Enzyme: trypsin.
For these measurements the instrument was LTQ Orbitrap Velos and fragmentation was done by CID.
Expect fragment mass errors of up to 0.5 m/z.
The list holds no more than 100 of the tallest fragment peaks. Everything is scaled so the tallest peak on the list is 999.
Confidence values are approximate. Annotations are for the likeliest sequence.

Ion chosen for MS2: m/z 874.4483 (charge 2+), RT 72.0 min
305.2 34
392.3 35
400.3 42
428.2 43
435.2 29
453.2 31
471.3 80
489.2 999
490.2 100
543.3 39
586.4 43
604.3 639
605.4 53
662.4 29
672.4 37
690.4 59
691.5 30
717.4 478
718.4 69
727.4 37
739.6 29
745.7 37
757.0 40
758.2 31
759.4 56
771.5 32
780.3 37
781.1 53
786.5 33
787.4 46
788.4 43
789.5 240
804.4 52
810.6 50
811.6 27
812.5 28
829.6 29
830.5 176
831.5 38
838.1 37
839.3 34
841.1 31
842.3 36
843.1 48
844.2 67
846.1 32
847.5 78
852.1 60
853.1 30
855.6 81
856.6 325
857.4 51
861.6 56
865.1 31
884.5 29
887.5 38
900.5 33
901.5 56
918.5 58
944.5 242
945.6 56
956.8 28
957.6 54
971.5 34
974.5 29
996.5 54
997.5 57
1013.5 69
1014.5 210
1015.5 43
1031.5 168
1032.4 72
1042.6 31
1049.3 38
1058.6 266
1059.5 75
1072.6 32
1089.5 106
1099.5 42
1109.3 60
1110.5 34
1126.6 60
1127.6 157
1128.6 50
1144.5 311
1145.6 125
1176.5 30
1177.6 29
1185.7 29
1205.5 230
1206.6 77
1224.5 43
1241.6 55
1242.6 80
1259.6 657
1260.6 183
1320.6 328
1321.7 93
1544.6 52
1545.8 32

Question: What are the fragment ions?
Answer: 305.2 is y3, 392.3 is y4, 489.2 is y5, 604.3 is y6, 717.4 is y7, 830.5 is y8, 944.5 is y9, 1058.6 is y10, 1205.5 is y11, 1320.6 is y12, 789.5 is y15^2+, 428.2 is b5, 543.3 is b6, 690.4 is b7, 804.4 is b8, 918.5 is b9, 1031.5 is b10, 1144.5 is b11, 1259.6 is b12, 471.3 is y5-H2O, 586.4 is y6-H2O, 812.5 is y8-H2O, 672.4 is b7-H2O, 787.4 is b8-NH3, 900.5 is b9-H2O, 901.5 is b9-NH3, 1013.5 is b10-H2O, 1014.5 is b10-NH3, 1126.6 is b11-H2O, 1127.6 is b11-NH3, 1241.6 is b12-H2O, 1242.6 is b12-NH3, 400.3 is a5, 662.4 is a7, 490.2 is y5 iso1, 605.4 is y6 iso1, 691.5 is b7 iso1, 718.4 is y7 iso1, 831.5 is y8 iso1, 945.6 is y9 iso1, 1015.5 is b10-NH3 iso1, 1032.4 is b10 iso1, 1059.5 is y10 iso1, 1128.6 is b11-NH3 iso1, 1145.6 is b11 iso1, 1206.6 is y11 iso1, 1260.6 is b12 iso1, 1321.7 is y12 iso1

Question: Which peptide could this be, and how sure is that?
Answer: GISGLDFNNIIDPSTGK
ID confidence: 99%

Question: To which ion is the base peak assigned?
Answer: At m/z 489.2: y5, corresponding to the last 5 residues (PSTGK), charge 1+.

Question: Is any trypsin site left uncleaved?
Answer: Missed sites: 0.

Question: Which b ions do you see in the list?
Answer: b5, b6, b7, b8, b9, b10, b11 and b12.

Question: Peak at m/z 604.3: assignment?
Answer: It is y6 at m/z 604.3: the last 6 residues (DPSTGK), charge 1+.